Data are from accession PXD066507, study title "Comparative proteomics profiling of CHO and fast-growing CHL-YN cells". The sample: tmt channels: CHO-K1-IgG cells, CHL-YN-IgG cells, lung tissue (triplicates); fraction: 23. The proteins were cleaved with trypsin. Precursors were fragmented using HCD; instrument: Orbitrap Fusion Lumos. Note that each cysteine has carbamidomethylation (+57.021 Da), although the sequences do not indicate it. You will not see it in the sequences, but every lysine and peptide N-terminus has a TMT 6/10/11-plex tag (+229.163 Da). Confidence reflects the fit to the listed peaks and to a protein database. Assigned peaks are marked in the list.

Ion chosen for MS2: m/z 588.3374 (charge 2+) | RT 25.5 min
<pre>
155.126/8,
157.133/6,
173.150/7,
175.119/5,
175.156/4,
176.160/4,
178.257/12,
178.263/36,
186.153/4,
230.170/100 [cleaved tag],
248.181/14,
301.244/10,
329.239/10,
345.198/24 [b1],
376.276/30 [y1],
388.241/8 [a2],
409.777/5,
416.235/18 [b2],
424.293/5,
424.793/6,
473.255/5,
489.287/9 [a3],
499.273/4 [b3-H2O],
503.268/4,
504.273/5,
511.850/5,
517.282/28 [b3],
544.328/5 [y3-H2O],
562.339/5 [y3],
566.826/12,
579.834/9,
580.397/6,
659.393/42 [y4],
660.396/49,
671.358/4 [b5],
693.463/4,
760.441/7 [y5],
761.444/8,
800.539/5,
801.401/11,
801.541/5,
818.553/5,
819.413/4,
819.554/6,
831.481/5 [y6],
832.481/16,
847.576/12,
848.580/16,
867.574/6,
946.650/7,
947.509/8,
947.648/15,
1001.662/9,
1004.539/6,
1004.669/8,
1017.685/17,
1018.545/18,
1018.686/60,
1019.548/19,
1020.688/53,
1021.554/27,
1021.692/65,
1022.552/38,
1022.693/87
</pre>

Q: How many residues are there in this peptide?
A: Number of residues: 7.

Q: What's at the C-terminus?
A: Lysine, K.

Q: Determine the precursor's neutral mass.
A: 1174.660 Da, from (m/z − 1.00728) × 2.

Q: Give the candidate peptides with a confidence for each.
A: DATPGEK (prob. 99%)